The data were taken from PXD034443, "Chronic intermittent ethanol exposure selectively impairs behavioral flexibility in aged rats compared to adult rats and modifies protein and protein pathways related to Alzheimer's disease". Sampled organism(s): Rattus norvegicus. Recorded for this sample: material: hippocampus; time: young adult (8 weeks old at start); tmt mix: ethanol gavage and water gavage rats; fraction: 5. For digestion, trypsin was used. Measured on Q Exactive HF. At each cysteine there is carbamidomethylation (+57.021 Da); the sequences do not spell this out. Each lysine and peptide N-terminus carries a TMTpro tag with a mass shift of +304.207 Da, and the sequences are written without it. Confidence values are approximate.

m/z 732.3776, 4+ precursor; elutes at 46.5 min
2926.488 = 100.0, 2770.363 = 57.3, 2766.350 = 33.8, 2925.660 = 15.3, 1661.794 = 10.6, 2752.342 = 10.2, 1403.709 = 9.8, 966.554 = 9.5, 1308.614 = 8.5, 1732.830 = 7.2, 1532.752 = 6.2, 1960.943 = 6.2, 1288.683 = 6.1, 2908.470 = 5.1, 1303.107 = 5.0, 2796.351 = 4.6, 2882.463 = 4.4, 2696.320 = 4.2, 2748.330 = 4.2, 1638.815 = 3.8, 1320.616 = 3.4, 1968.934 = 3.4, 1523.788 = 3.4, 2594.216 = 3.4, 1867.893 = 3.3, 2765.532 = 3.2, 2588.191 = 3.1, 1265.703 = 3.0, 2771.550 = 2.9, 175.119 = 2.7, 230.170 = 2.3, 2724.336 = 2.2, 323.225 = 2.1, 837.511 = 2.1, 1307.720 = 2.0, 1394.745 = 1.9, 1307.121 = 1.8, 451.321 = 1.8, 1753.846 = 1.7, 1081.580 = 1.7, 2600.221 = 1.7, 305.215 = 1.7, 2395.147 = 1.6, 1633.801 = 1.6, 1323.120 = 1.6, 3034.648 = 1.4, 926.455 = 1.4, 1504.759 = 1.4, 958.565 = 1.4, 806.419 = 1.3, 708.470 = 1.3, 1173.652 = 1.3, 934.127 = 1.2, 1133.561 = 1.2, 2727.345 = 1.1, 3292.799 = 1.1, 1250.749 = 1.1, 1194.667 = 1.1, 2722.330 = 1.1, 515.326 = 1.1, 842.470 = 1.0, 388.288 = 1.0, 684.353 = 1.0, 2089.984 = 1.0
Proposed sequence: ARPETVTNDDEEALDEETKR
ID confidence: confident, 99%
Elemental formula: C109[13C]14H202N30[15N]4O47 | Calculated monoisotopic mass: 2925.4813 Da | Precursor error: +0.0 ppm | Neutral mass: 2925.481 Da | Termini: one end was not made by the enzyme
Fragment ions:
175.119 y(1)+
305.215 intact tag
515.326 b(2)-NH3+
708.470 y(3)+
837.511 y(4)+
842.470 b(5)-NH3+
958.565 b(6)+
966.554 y(5)+
1081.580 y(6)+
1173.652 b(8)+
1194.667 y(7)+
1265.703 y(8)+
1288.683 b(9)+
1394.745 y(9)+
1403.709 b(10)+
1504.759 a(11)+
1523.788 y(10)+
1532.752 b(11)+
1633.801 a(12)+
1638.815 y(11)+
1661.794 b(12)+
1732.830 b(13)+
1753.846 y(12)+
1867.893 y(13)+
1960.943 b(15)+
1968.934 y(14)+
2089.984 b(16)+
2395.147 y(18)+
2926.488 parent+